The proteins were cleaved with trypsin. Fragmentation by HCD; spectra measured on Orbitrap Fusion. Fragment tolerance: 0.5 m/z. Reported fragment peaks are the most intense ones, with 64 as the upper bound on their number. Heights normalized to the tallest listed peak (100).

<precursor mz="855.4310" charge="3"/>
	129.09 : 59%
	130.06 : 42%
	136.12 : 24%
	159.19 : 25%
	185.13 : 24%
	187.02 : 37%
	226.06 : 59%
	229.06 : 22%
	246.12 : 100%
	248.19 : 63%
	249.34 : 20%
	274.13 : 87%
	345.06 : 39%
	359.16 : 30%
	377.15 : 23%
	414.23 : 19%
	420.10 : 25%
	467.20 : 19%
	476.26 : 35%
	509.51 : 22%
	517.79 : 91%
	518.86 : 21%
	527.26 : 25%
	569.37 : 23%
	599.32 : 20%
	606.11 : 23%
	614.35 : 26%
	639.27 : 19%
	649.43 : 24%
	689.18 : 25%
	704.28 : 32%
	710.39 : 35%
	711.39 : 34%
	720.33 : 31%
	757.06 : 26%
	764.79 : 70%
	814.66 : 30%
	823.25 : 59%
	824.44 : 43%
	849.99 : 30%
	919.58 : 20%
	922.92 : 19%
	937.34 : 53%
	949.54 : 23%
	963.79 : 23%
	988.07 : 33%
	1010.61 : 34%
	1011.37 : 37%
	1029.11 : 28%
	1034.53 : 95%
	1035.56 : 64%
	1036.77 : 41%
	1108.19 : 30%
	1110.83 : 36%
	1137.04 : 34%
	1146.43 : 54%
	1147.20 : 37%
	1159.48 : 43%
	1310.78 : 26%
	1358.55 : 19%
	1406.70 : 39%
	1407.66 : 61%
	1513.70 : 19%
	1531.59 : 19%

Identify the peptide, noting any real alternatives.
SWASLFHNSKPSSTPQVAYVETK, high

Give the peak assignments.
129.09 [y1-H2O] | 136.12 [Imm-Y] | 159.19 [Imm-W] | 246.12 [a2] | 248.19 [y2] | 274.13 [b2] | 345.06 [b3] | 377.15 [y3] | 414.23 [b4-H2O] | 476.26 [y4] | 517.79 [y9²⁺] | 527.26 [b5-H2O] | 639.27 [y5] | 704.28 [y13²⁺] | 710.39 [y6] | 757.06 [b14-H2O²⁺] | 814.66 [b15²⁺] | 937.34 [y17²⁺ or y8] | 963.79 [b18²⁺] | 1010.61 [y18²⁺] | 1034.53 [y9] | 1035.56 [y9 M+1] | 1110.83 [y20²⁺] | 1146.43 [y21²⁺] | 1159.48 [b21²⁺] | 1406.70 [y13] | 1513.70 [b14-NH3]

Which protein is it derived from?
Ubiquitin carboxyl-terminal hydrolase 10-A (usp10-a, Q2NL57), residues 334 to 356; it is shared, with other genes numbering 1.

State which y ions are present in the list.
y2, y3, y4, y5, y6, y9, y13, y18, y20 and y21.

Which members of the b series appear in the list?
b2, b3, b15, b18 and b21.

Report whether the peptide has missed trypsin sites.
None were missed.